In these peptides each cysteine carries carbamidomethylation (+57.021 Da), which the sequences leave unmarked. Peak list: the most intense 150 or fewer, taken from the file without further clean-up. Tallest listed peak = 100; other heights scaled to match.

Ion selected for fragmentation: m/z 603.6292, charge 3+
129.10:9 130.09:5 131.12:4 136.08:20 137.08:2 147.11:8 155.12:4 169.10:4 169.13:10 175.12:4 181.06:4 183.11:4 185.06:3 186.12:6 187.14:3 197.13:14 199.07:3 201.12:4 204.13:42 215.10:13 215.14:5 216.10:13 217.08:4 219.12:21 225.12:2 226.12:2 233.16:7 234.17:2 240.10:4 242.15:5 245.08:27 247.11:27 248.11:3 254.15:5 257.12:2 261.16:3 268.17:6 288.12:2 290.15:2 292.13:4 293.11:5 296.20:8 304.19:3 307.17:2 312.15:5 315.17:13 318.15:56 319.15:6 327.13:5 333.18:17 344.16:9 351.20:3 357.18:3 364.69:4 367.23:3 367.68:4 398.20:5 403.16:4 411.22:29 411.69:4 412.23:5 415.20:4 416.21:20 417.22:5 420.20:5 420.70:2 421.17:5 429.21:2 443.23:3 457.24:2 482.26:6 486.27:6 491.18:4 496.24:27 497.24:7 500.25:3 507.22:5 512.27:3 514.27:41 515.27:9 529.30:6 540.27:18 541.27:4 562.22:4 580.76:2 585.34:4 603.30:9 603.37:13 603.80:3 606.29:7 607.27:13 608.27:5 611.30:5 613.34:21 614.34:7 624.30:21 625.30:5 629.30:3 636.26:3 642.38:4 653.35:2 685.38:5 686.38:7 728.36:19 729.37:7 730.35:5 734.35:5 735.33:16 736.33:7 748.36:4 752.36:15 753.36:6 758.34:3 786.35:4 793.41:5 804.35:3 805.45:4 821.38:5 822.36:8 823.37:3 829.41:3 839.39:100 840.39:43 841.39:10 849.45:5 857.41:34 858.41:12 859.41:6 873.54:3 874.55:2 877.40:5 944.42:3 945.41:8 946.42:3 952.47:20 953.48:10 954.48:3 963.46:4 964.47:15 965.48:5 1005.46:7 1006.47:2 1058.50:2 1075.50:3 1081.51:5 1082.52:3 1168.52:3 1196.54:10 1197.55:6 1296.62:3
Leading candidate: M(ox)VAPVVDEISQQYEGK 99%
Elemental formula: C78H125N19O28S; Mass error: -0.2 ppm; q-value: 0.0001; Organism: Synechocystis sp.; Neutral mass: 1807.866 Da; Residues the ladder does not order: M1-V2
Identified fragments: 147.11 [y1], 204.13 [y2], 333.18 [y3], 496.24 [y4], 624.30 [y5], 752.36 [y6], 839.39 [y7], 420.20 [y7^2], 952.47 [y8], 1081.51 [y9], 1196.54 [y10], 247.11 [b2], 318.15 [b3], 415.20 [b4], 514.27 [b5], 613.34 [b6], 728.36 [b7], 857.41 [b8], 129.10 [y1-H2O], 130.09 [y1-NH3], 186.12 [y2-H2O], 315.17 [y3-H2O], 606.29 [y5-H2O], 607.27 [y5-NH3], 734.35 [y6-H2O], 735.33 [y6-NH3], 367.68 [y6-H2O^2], 821.38 [y7-H2O], 822.36 [y7-NH3], 411.69 [y7-NH3^2], 183.11 [b2-CH4SO], 254.15 [b3-CH4SO], 351.20 [b4-CH4SO], 793.41 [b8-CH4SO], 1296.62 [b12-NH3], 219.12 [a2], 290.15 [a3], 486.27 [a5], 585.34 [a6], 829.41 [a8], 169.10 [AP internal], 169.13 [PV-CO internal], 197.13 [PV internal], 201.12 [IS internal], 215.10 [VD internal], 216.10 [SQ internal], 217.08 [DE-CO internal], 245.08 [DE internal], 257.12 [QQ internal], 268.17 [VAP internal], 292.13 [QY internal], 293.11 [YE internal], 296.20 [PVV internal], 367.23 [VAPV internal], 403.16 [QYE-H2O internal], 411.22 [PVVD internal], 421.17 [QYE internal], 457.24 [ISQQ internal], 507.22 [SQQY internal], 540.27 [PVVDE internal], 653.35 [PVVDEI internal], 136.08 [imm(Y)], 137.08 [imm(Y)+i], 248.11 [b2+i], 319.15 [b3+i], 412.23 [PVVD internal+i], 420.70 [y7^2+i], 497.24 [y4+i], 515.27 [b5+i], 541.27 [PVVDE internal+i], 608.27 [y5-NH3+i], 614.34 [b6+i], 625.30 [y5+i], 729.37 [b7+i], 736.33 [y6-NH3+i], 753.36 [y6+i], 823.37 [y7-NH3+i], 840.39 [y7+i], 841.39 [y7+2i], 858.41 [b8+i], 859.41 [b8+2i], 953.48 [y8+i], 954.48 [y8+2i], 1082.52 [y9+i], 1197.55 [y10+i]

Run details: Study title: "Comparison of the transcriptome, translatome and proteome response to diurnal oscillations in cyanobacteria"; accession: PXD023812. In terms of species, the sample is from Synechocystis sp. PCC 6803 substr. GT-I. Sample conditions: strain: PCC 6803 substrain GT-I; material: cells; medium: BG-11; setting: turbidostat photobioreactor, artificial day-night light regime, 7% CO2. The peptides come from proteins digested with trypsin. Mass spectrometer: Q Exactive HF. Fragmentation method: HCD.